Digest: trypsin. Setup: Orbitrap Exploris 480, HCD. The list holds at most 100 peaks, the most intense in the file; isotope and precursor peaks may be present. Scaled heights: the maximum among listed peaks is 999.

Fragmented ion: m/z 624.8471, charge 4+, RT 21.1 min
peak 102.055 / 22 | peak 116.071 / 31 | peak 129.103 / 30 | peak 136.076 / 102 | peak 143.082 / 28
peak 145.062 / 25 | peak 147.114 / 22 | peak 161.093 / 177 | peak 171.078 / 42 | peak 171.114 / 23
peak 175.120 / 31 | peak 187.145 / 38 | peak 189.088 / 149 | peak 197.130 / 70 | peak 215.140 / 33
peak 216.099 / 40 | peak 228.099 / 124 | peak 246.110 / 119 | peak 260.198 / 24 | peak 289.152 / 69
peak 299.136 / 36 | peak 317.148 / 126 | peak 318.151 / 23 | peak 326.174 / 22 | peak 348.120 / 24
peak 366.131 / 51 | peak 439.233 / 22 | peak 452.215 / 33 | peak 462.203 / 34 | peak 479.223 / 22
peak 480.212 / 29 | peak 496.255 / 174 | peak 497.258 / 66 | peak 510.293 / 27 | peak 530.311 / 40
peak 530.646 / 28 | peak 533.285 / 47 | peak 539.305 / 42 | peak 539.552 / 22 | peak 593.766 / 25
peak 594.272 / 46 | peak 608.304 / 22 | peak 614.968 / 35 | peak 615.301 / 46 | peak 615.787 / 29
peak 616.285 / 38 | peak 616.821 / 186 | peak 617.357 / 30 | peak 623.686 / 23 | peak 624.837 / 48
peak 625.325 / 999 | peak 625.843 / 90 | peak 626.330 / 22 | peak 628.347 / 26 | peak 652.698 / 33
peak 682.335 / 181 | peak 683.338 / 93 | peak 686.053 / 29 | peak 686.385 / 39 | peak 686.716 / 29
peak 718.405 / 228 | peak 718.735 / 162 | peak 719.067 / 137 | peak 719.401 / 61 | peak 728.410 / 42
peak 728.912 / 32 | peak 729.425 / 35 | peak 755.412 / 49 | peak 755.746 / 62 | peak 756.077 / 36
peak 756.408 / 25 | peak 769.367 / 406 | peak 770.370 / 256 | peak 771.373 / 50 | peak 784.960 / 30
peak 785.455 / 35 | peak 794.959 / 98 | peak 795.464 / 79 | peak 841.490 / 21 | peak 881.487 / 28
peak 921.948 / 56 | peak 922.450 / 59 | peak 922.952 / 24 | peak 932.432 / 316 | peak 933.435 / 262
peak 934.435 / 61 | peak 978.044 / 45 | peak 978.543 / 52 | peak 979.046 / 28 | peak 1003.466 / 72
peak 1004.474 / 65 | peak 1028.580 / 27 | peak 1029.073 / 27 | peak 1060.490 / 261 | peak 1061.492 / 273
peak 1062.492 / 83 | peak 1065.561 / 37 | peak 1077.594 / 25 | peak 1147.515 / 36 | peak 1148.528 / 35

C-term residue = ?
Arginine, i.e. R.

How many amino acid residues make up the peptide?
Length: 22 residues.

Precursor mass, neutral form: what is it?
Taking the proton mass 1.00728 off the m/z and then multiplying by 4 gives 2495.359 Da.

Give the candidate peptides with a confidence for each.
LTEPTSGEIIYKGQHLEKLSPR (confident, 99%)

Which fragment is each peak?
imm. E 102.055; imm. Y 136.076; y1 175.120; a2 187.145; b2-18 197.130; b2 215.140; b3-18 326.174; y18^3 686.053; y18^3 M+1 686.385; y18^3 M+2 686.716; y19^3 718.405; y19^3 M+1 718.735; y19^3 M+2 719.067; y19^3 M+3 719.401; y12^2 728.410; y12^2 M+1 728.912; y6 729.425; y13^2 784.960; y13^2 M+1 785.455; y14^2 841.490; y17^2 978.044; y17^2 M+1 978.543; y17^2 M+2 979.046; y18^2 1028.580
Likely also present: TSGAYSWGTYR, charge 2, m/z 624.79; its peaks: b2 189.088; b3 246.110; b4 317.148; y3 439.233; b5 480.212; y4 496.255; y5 682.335; y6 769.367; y7 932.432; y8 1003.466; y9 1060.490